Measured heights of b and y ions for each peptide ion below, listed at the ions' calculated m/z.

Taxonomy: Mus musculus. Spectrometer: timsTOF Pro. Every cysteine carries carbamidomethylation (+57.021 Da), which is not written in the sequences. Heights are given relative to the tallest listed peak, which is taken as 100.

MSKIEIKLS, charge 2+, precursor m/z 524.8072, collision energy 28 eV
#1 347.175;70 b3
#2 347.229;51 y3
#3 589.301;82 b5
#4 589.356;89 y5
#5 702.385;100 b6
#6 702.440;70 y6
#7 830.480;46 b7
#8 830.535;62 y7
#9 917.567;14 y8

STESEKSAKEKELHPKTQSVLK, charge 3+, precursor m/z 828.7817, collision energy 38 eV
#1 446.297;65 y4
#2 450.779;58 y8^2
#3 575.851;100 y10^2
#4 662.299;100 b6
#5 667.825;26 b12^2
#6 675.404;52 y6
#7 749.331;53 b7
#8 768.941;77 y13^2
#9 792.897;96 b14^2
#10 900.551;62 y8
#11 912.023;66 y16^2
#12 1020.024;70 b18^2

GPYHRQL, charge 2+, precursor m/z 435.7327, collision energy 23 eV
#1 318.145;4 b3
#2 416.262;85 y3
#3 455.204;18 b4
#4 553.320;66 y4
#5 611.305;35 b5
#6 716.384;100 y5
#7 739.363;24 b6
#8 813.437;16 y6

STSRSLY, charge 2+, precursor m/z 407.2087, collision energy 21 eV
#1 295.165;66 y2
#2 432.220;19 b4
#3 519.252;54 b5
#4 538.298;24 y4
#5 625.330;100 y5
#6 632.336;55 b6
#7 726.378;54 y6

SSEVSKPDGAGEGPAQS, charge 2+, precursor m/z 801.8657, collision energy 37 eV
#1 304.114;50 b3
#2 402.198;76 y4
#3 403.182;54 b4
#4 459.220;68 y5
#5 490.214;43 b5
#6 588.262;81 y6
#7 618.309;39 b6
#8 645.284;100 y7
#9 715.362;61 b7
#10 716.321;45 y8
#11 830.389;53 b8
#12 887.411;40 b9
#13 958.448;49 b10
#14 985.422;39 y11
#15 1015.469;9 b11